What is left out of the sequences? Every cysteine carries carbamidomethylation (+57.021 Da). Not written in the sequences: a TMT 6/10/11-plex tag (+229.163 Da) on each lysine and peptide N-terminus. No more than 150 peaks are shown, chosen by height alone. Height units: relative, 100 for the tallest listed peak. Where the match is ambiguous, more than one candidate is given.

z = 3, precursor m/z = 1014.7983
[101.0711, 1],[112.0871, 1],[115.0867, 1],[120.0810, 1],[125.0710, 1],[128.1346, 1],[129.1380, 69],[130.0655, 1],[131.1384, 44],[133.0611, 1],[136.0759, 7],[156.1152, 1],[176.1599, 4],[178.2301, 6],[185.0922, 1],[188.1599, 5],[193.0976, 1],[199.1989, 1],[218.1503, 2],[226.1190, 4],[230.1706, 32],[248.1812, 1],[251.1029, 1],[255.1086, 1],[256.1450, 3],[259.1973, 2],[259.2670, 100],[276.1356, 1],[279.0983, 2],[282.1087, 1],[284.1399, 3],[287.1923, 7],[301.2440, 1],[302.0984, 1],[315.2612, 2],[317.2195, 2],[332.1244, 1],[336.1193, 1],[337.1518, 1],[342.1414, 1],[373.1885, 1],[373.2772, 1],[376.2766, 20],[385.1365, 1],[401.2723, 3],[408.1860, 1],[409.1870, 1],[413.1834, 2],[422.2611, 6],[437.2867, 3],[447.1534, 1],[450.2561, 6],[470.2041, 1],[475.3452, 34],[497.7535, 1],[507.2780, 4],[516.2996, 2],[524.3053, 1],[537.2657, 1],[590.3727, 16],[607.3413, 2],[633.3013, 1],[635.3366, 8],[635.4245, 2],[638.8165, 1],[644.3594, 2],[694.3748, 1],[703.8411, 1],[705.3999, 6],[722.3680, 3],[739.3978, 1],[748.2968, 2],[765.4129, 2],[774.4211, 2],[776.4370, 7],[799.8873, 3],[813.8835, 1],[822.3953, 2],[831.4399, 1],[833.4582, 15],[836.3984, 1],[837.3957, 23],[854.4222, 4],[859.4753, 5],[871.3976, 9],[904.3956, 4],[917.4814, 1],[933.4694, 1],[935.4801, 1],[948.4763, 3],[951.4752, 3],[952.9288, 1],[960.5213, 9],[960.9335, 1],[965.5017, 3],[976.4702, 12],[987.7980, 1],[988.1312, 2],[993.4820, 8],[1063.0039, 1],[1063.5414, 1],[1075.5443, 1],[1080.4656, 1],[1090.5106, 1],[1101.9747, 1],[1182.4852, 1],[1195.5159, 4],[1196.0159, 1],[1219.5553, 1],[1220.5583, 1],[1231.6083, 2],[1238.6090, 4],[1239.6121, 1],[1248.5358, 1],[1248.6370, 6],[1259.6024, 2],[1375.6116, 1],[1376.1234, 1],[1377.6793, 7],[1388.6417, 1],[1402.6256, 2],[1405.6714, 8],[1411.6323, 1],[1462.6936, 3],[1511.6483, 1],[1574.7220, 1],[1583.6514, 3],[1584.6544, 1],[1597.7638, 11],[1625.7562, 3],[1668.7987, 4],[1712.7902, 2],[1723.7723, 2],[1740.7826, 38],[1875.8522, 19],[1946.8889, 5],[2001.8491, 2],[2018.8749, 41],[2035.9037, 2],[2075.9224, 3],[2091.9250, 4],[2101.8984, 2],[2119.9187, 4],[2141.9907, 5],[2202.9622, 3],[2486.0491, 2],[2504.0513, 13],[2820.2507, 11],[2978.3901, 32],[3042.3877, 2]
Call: GYGQSDRPWEGYDYDTM(+15.99)ADDVK, probability 99%
Precursor mass error: -0.8 ppm; Backbone bonds with an ion: 18 of 21; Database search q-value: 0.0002; Protein: AB hydrolase superfamily protein YisY (yisY, O06734); Protein positions: 58-79; Precursor neutral mass: 3041.373 Da; Order not fixed by the main ion series: R7-W9, Y14-D15
Fragment ions: [(376.2766, "y(1)"), (475.3452, "y(2)"), (590.3727, "y(3)"), (705.3999, "y(4)"), (776.4370, "y(5)"), (287.1923, "b(1)"), (450.2561, "b(2)"), (507.2780, "b(3)"), (635.3366, "b(4)"), (722.3680, "b(5)"), (837.3957, "b(6)"), (638.8165, "b(9)(2+)"), (1405.6714, "b(10)"), (1462.6936, "b(11)"), (1625.7562, "b(12)"), (1740.7826, "b(13)"), (2018.8749, "b(15)"), (2119.9187, "b(16)"), (859.4753, "y(6)-64"), (960.5213, "y(7)-64"), (1075.5443, "y(8)-64"), (1238.6090, "y(9)-64"), (2141.9907, "y(16)-64"), (976.4702, "b(7)-17"), (537.2657, "b(8)-17(2+)"), (1259.6024, "b(9)-17"), (1388.6417, "b(10)-17"), (1723.7723, "b(13)-17"), (2001.8491, "b(15)-17"), (2101.8984, "b(16)-18"), (2202.9622, "b(17)-64"), (2504.0513, "b(20)-64"), (259.1973, "a(1)"), (422.2611, "a(2)"), (607.3413, "a(4)"), (694.3748, "a(5)"), (1377.6793, "a(10)"), (1597.7638, "a(12)"), (1712.7902, "a(13)"), (2091.9250, "a(16)"), (3042.3877, "p"), (251.1029, "int. YD-28"), (256.1450, "int. PW-28"), (279.0983, "int. YD"), (284.1399, "int. PW"), (302.0984, "int. ADD"), (336.1193, "int. GYD"), (413.1834, "int. PWE"), (470.2041, "int. PWEG"), (748.2968, "int. PWEGYD"), (101.0711, "immonium Q"), (112.0871, "immonium R-17"), (136.0759, "immonium Y"), (230.1706, "intact tag"), (128.1346, "tag reporter"), (129.1380, "tag reporter"), (131.1384, "tag reporter"), (1239.6121, "y(9)-64 M+1")]

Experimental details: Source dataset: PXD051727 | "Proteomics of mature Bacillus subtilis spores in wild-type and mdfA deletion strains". Sample source (organism): Bacillus subtilis PY79. Recorded for this sample: strain: PY79; material: mature spores; extract: high pH reversed-phase peptide fraction; fraction: 2. Proteolysis: trypsin. MS/MS acquired on Orbitrap Fusion.